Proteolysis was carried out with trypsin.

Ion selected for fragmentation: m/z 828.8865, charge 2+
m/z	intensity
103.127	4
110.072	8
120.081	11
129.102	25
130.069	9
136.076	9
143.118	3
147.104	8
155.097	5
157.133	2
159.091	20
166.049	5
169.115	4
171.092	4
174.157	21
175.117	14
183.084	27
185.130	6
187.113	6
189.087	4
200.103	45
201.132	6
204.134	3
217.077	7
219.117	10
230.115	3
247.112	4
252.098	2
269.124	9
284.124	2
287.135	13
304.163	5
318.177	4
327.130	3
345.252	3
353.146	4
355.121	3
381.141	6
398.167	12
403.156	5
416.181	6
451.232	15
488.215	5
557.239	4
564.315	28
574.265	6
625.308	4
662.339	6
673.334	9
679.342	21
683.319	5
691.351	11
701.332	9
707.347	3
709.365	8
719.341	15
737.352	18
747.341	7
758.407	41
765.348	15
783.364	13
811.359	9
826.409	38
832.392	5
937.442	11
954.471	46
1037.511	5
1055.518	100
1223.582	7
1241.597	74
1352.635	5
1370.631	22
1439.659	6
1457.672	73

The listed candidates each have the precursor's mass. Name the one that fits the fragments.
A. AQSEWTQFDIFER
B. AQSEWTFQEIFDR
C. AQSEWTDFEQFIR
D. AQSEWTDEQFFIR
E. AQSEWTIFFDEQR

A = AQSEWTQFDIFER. Matching the b and y ions to the spectrum gives 14 for A, 10 for B, 9 for C, 9 for D and 9 for E.

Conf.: confident, 99%
Ions assigned: 175.117 -> y1, 304.163 -> y2, 451.232 -> y3, 564.315 -> y4, 679.342 -> y5, 826.409 -> y6, 954.471 -> y7, 1055.518 -> y8, 1241.597 -> y9, 1370.631 -> y10, 1457.672 -> y11, 200.103 -> b2, 287.135 -> b3, 416.181 -> b4, 937.442 -> y7-NH3, 1037.511 -> y8-H2O, 1223.582 -> y9-H2O, 1352.635 -> y10-H2O, 1439.659 -> y11-H2O, 269.124 -> b3-H2O, 398.167 -> b4-H2O, 230.115 -> TQ internal, 120.081 -> immonium F, 159.091 -> immonium W